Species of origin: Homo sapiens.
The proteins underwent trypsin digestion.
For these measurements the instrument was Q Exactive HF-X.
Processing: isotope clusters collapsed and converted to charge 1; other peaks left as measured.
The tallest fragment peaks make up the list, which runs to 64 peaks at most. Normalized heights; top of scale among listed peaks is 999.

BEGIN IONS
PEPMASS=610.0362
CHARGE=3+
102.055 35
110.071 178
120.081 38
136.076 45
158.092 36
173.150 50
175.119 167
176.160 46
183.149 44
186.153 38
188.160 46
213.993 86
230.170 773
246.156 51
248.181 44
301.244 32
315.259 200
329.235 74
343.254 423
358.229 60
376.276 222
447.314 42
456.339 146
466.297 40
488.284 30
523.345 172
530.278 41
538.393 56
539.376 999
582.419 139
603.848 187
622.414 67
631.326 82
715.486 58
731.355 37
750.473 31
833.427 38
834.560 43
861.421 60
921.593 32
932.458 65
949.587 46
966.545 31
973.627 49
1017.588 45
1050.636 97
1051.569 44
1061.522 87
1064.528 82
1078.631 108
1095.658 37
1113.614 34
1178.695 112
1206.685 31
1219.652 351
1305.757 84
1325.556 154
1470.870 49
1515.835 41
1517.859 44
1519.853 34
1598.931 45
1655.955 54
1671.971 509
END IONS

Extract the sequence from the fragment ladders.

The precursor, m/z 610.0362 with charge state 3+, has neutral mass 1827.087 Da.

y ions read from the C-terminal end; the starting point is water plus a proton (19.018):
y1 376.276: +357.258 = K(+229.16)
y2 523.345: +147.069 = F
y3 622.414: +99.069 = V
y4 750.473: +128.059 = Q
y6 966.545: +216.072 = a gap that fits D + T, or E + S (order open)
y7 1113.614: +147.069 = F
y8 1470.870: +357.256 = K(+229.16)
Remainder from the last y ion to MH+: 357.22 = Q with the terminal +229.16

From a start of one proton (1.007), the b ions read from the N-terminal end:
b1 358.229: +357.222 = Q with the terminal +229.16
b2 715.486: +357.257 = K(+229.16)
b4 949.587: +234.101 = a gap that fits A + Y, or F + S, or H + P (order open)
b5 1078.631: +129.044 = E
b6 1206.685: +128.054 = Q
b7 1305.757: +99.072 = V
Gap from the last b ion to MH+ - H2O: 504.33 = a gap that fits F + K(+229.16) (order open)

b 949.587 plus y 966.545 differs from the neutral mass plus two protons by 87.03 = S

The matched peptide reads (tmt)-QK(tmt)FSEQVFK(tmt) and has a calculated mass of 1827.086 Da.

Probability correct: 0.99
Peak identities: tag ion 230.170, y1 376.276, b6++ 603.848, y2 523.345, a6 1178.695, b5 1078.631, a5 1050.636, b7 1305.757, y3 622.414, b1 358.229, b2 715.486, y8 1470.870, b4 949.587, a3 834.560, F immonium 120.081, E immonium 102.055, y7 1113.614, a4 921.593, y4 750.473, b6 1206.685, y6 966.545